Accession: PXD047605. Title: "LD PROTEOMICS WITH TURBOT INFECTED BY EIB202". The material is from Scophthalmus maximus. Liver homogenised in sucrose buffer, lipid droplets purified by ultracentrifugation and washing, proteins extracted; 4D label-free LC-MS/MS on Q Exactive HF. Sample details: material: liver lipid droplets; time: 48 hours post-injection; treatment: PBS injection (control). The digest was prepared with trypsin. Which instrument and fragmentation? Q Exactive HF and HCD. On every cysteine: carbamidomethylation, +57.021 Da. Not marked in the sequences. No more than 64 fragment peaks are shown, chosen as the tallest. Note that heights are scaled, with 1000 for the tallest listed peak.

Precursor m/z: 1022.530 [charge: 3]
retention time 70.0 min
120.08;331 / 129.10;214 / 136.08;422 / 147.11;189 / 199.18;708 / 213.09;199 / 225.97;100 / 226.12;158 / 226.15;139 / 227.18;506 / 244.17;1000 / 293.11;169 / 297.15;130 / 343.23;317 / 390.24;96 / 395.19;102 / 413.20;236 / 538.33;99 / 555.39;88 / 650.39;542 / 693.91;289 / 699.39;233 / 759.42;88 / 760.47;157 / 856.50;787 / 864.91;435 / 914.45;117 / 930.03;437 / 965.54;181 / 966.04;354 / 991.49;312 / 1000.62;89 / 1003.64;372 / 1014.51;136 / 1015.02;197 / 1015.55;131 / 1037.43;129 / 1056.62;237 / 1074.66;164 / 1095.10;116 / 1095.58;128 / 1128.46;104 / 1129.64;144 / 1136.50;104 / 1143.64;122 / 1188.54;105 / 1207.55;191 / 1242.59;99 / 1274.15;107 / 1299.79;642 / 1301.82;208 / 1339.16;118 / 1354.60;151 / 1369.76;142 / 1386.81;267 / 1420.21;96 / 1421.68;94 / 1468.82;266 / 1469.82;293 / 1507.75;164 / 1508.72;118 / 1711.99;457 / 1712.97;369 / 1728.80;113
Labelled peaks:
| m/z | ion |
|---|---|
| 147.11 | y1 +K |
| 244.17 | y2 +P |
| 343.23 | y3 +V |
| 555.39 | y5 +LV |
| 1003.64 | y9 |
| 1074.66 | y10 +A |
| 1299.79 | y12 +PQ |
| 650.39 | y12 2+ |
| 1386.81 | y13 +S |
| 693.91 | y13 2+ |
| 1711.99 | y16 +PDI |
| 856.50 | y16 2+ |
| 930.03 | y17 2+ +F |
| 965.54 | y18 2+ +A |
| 1095.10 | y20 2+ +CV |
| 1274.15 | y23 2+ +DDQ |
| 1420.21 | y25 2+ +YE |
| 227.18 | b2 +LI |
| 390.24 | b3 +Y |
| 1037.43 | b8 |
| 1136.50 | b9 +V |
| 1207.55 | b10 +A |
| 1354.60 | b11 +F |
| 129.10 | y1-H2O |
| 226.15 | y2-H2O |
| 199.18 | a2 |
| 213.09 | internal-PD |
| 226.12 | internal-PQ |
| 293.11 | internal-YE |
| 297.15 | internal-PQA |
| 413.20 | internal-PDIS |
| 120.08 | F immonium |
| 136.08 | Y immonium |
| 966.04 | y18 2+ isotope |
Peptide call: LIYEDDQCVAFPDISPQAPTHILVVPK
P(correct): 0.99
Next best: none found
Mods: only the fixed ones; Elemental formula: C140H217N33O42S; Monoisotopic mass: 3064.5580 Da; Explained intensity: 67%; Cleavages seen: 16 of 26; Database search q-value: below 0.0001; Taxon: Scophthalmus maximus; Precursor neutral mass: 3064.568 Da